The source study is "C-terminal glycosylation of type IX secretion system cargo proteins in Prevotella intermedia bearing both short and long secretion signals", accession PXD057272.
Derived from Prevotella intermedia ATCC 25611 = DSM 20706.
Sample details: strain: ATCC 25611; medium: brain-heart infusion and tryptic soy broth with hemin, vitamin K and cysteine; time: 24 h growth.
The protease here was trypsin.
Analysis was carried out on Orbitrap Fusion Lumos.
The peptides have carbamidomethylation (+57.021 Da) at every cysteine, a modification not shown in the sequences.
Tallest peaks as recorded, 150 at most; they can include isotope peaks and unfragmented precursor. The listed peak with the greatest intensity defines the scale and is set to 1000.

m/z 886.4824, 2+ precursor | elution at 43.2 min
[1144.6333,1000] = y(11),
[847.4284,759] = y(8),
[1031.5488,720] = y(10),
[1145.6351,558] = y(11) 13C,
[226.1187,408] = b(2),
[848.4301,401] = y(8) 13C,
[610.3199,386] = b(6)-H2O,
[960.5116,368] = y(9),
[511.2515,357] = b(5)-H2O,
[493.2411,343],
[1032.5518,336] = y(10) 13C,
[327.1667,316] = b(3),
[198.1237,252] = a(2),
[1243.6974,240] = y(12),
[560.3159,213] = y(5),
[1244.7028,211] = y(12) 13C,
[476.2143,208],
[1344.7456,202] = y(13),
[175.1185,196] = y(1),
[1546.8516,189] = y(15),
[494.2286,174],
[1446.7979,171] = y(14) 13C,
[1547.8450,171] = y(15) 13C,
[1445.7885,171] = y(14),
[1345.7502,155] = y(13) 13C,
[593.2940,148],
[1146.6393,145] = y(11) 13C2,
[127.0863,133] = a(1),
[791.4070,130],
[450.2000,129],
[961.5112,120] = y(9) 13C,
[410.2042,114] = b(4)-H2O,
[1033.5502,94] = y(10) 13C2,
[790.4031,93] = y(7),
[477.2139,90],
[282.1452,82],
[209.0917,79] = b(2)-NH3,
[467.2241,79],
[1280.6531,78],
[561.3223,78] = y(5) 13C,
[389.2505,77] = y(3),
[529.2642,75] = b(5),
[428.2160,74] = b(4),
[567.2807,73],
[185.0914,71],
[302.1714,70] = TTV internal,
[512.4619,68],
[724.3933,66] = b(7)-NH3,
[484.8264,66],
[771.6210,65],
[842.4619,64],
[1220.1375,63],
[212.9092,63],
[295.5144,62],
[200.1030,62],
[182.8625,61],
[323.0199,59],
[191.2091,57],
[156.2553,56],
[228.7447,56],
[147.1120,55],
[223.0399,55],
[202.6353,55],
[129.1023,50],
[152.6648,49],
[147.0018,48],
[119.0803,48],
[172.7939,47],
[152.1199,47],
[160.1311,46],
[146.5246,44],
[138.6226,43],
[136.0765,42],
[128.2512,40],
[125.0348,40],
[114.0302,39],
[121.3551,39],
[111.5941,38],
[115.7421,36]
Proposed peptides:
#1 (+26.02)-QATTTVIALGTEGNTIR [90%]
Precursor error: +1.5 ppm | Bonds covered: 12 of 16